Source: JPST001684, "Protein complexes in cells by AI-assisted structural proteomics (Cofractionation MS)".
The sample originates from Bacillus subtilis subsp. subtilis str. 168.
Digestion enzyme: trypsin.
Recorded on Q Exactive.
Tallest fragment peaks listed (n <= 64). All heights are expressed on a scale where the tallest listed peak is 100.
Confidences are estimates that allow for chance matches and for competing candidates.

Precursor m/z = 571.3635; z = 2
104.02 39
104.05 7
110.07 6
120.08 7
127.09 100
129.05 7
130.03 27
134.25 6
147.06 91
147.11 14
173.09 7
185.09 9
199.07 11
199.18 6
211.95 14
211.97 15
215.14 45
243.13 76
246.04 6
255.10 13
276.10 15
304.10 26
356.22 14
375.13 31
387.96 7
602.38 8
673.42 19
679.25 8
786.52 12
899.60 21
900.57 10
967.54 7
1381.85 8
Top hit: LELIAQTLLK - very high
Share of listed intensity explained: 30% | Backbone bonds with an ion: 5 of 9 | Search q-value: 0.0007 | From protein: ATP-dependent zinc metalloprotease FtsH (ftsH, P37476) | Protein positions: 579-588 | Protein's organism: Bacillus subtilis | Order not fixed by the main ion series: L1-E2, Q6-L9
Marked peaks: 147.11 [y1] | 602.38 [y5] | 673.42 [y6] | 786.52 [y7] | 899.60 [y8] | 243.13 [b2] | 356.22 [b3] | 215.14 [a2]